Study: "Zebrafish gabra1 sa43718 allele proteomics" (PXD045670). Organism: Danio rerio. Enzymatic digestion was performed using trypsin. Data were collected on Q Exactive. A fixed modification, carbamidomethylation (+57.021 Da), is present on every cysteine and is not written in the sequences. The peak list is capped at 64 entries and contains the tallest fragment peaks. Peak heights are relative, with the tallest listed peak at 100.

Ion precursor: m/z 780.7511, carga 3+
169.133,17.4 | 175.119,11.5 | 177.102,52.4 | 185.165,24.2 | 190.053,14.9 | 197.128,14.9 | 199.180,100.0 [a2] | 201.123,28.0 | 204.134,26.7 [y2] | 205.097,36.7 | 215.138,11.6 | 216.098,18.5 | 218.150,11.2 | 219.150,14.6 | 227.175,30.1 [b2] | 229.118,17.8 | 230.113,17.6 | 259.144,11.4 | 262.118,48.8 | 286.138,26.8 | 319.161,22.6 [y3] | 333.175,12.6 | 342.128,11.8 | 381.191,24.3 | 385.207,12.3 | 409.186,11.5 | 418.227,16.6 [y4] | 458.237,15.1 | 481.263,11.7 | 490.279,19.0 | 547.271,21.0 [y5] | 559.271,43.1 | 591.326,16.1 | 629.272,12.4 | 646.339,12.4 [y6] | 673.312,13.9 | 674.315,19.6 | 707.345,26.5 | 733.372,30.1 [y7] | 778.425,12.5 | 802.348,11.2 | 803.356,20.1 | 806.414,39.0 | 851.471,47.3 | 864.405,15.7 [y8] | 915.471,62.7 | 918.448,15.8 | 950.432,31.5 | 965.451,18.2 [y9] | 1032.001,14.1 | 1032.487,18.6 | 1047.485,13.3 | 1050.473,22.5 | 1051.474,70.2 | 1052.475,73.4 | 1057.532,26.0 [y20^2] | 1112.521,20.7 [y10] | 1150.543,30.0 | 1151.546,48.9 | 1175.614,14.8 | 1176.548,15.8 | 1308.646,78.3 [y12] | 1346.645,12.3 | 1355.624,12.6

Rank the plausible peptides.
LISQTGPVHVPVFTMSVEVDGK (99%)
Another precursor seems to contribute: GFGFVTFENPEDAK (2+, m/z 779.37): b2 205.10, y2 218.15, b3 262.12, y3 333.18, b4 409.19, y5 559.27, y6 673.31, y9 1050.47